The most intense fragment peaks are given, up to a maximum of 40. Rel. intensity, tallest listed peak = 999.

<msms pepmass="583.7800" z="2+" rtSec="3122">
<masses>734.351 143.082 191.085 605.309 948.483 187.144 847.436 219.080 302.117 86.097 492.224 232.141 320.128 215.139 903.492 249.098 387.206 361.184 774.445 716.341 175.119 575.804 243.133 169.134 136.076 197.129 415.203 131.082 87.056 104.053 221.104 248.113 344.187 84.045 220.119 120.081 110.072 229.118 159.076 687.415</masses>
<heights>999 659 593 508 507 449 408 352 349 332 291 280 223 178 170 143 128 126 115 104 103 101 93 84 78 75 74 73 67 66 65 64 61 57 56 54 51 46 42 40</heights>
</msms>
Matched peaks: 175.119 (y1), 232.141 (y2), 361.184 (y3), 492.224 (y4), 605.309 (y5), 734.351 (y6), 847.436 (y7), 948.483 (y8), 219.080 (b2), 320.128 (b3), 716.341 (y6-H2O), 302.117 (b3-H2O), 415.203 (b4-H2O), 191.085 (a2), 187.144 (internal-TI-CO), 197.129 (internal-TI-H2O), 215.139 (internal-TI), 243.133 (internal-IE), 84.045 (imm. E-H2O), 86.097 (imm. L/I), 104.053 (imm. M)
Best match: SMTIEIMEGR
Match probability: 99%
Not ruled out: n/a
PTMs: none; Molecular formula: C47H83N13O17S2; Calculated mass: 1165.5471 Da; Precursor error: -1.4 ppm; Intensity explained: 75%; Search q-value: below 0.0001; From protein: Succinate dehydrogenase [ubiquinone] flavoprotein subunit, mitochondrial (SdhA, Q94523); Protein positions: 343-352; Observed mass: 1165.545 Da; Order not fixed by the main ion series: S1-M2

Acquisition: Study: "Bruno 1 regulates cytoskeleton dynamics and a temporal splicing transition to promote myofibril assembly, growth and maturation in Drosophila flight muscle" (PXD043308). Organism(s): Drosophila melanogaster. Conditions of this sample: material: flight muscle. The proteins underwent trypsin digestion. Run on Q Exactive HF, fragmented with HCD.